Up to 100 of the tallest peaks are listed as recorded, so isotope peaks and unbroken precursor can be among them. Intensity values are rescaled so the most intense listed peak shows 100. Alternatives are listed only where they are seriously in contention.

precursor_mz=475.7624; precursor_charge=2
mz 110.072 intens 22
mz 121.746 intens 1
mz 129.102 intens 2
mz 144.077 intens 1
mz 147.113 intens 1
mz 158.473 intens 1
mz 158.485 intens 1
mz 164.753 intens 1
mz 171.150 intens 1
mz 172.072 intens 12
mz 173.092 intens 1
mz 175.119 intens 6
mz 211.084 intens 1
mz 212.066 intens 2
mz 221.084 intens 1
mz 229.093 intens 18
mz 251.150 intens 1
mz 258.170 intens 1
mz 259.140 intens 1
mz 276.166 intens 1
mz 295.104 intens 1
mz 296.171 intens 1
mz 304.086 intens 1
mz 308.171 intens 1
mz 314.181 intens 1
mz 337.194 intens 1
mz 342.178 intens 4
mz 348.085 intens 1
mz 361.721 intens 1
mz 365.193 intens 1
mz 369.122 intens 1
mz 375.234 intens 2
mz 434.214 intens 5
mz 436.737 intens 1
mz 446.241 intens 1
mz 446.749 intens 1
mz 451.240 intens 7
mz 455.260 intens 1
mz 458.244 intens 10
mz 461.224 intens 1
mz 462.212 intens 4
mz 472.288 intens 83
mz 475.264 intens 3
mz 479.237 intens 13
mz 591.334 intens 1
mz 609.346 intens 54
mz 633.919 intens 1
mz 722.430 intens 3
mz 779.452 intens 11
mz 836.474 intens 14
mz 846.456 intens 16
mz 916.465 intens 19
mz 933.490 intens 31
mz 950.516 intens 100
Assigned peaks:
- 175.12: y1
- 276.17: y2
- 375.23: y3
- 472.29: y4
- 609.35: y5
- 722.43: y6
- 361.72: y6 2+
- 779.45: y7
- 836.47: y8
- 172.07: b2
- 229.09: b3
- 342.18: b4
- 479.24: b5
- 259.14: y2-NH3
- 455.26: y4-NH3
- 591.33: y5-H2O
- 296.17: y5-H2O 2+
- 211.08: b3-H2O
- 212.07: b3-NH3
- 461.22: b5-H2O
- 462.21: b5-NH3
- 144.08: a2
- 314.18: a4
- 451.24: a5
- 950.52: p
- 251.15: int LH
- 308.17: int GLH
- 365.19: int GGLH
- 110.07: immonium H
Candidate peptides: {"NGGLHPVTR": "near certain"}
Calculated mass: 949.5094 Da
Precursor error: +0.9 ppm
Intensity explained: 79%
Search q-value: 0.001
Organism: Escherichia coli
Observed mass: 949.510 Da

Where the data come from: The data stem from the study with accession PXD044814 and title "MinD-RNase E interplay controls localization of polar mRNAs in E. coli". The analysed material came from Escherichia coli. Sample details: strain: chi1488 (minicell-producing); material: minicells (cell poles); extract: anti-GFP pull-down of MS2-GFP-bound RNA, on-bead tryptic digest. For digestion, trypsin was used. Spectra were acquired on Q Exactive Plus. These are deconvoluted peaks, so an ion of higher charge, the precursor included, can appear at its 1+ m/z.